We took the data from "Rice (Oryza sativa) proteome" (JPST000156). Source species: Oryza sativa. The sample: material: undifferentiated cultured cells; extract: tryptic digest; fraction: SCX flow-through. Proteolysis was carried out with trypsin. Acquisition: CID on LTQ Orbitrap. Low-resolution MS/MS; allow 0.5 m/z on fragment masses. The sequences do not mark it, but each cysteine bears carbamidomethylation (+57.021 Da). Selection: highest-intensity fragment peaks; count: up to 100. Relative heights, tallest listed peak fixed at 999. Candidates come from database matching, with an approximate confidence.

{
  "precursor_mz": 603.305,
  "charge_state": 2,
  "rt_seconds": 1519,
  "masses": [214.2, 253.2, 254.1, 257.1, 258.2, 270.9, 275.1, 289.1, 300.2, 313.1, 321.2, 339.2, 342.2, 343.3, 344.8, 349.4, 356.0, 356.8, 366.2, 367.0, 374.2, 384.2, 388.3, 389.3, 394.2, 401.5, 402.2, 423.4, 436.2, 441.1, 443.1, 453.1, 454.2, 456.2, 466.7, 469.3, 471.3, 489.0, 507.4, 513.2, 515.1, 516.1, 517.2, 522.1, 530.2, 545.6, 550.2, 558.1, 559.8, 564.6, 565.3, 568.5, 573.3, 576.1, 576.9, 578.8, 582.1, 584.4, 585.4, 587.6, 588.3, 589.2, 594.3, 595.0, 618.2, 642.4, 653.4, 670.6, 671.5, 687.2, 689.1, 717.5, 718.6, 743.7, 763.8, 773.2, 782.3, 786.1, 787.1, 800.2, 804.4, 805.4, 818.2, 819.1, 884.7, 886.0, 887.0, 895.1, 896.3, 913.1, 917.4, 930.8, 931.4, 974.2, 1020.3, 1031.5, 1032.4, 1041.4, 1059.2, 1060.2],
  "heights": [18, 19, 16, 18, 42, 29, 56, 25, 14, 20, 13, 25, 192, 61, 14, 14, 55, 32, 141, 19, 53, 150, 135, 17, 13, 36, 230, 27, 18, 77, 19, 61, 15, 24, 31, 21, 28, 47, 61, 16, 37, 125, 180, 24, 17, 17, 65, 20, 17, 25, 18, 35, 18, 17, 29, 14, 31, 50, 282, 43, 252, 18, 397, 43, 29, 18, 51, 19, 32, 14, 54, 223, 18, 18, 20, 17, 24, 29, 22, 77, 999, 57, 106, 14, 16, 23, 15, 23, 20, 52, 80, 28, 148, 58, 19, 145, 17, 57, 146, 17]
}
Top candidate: SSGGLSEAEIQK (0.99)
Modifications: none; Chemical formula: C49H84N14O21; Calculated monoisotopic mass: 1204.5935 Da; Backbone bonds with an ion: 8 of 11; Measured neutral mass: 1204.595 Da; Residues whose order the peaks leave open: Q11-K12
Annotation: 275.1 y2, 289.1 b4, 374.2 a5, 384.2 b5-H2O, 388.3 y3, 389.3 y3 iso1, 402.2 b5, 471.3 b6-H2O, 516.1 y10²⁺, 517.2 y4, 588.3 y5, 589.2 y5 iso1, 594.3 prec-H2O²⁺, 618.2 b7, 717.5 y6, 718.6 y6 iso1, 800.2 b9-H2O, 804.4 y7, 805.4 y7 iso1, 818.2 b9, 819.1 b9 iso1, 917.4 y8, 931.4 b10, 1031.5 y10, 1032.4 y10 iso1, 1041.4 b11-H2O